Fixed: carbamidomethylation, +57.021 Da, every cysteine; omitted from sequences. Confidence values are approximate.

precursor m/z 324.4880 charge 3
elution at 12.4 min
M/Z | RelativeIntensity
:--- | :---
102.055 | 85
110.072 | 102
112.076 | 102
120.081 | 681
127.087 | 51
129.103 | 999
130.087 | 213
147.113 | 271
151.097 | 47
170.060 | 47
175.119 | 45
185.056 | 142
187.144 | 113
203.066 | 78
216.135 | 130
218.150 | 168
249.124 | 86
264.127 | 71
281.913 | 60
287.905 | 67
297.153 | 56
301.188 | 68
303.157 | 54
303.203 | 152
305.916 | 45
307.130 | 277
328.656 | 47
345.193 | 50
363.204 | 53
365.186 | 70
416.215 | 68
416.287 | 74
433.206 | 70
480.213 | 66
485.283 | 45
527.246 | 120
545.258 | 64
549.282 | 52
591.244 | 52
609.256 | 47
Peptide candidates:
#1 SKFEDM[Oxidation]AK (0.98)
Theoretical neutral mass: 970.4430 Da | Taxon: Homo sapiens | Neutral mass: 970.442 Da | Order not shown by the fragments: S1-K2
Annotated peaks: y(1)+ (147.113) | y(2)+ (218.150) | y(3)+ (365.186) | y(4)+ (480.213) | y(5)+ (609.256) | b(2)+ (216.135) | b(3)+ (363.204) | y(1)-H2O+ (129.103) | y(1)-NH3+ (130.087) | y(3)-CH4SO+ (301.188) | y(4)-CH4SO+ (416.215) | y(5)-CH4SO+ (545.258) | y(5)-H2O+ (591.244) | b(3)-H2O+ (345.193) | precursor-CH4SO+++ (303.157) | Imm-E (102.055) | Imm-F (120.081)

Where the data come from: The sample comes from Homo sapiens. Sample conditions: material: saliva; clinical group: healthy; fraction: 6. Peptides were produced with trypsin as the protease. Precursor fragmentation: HCD.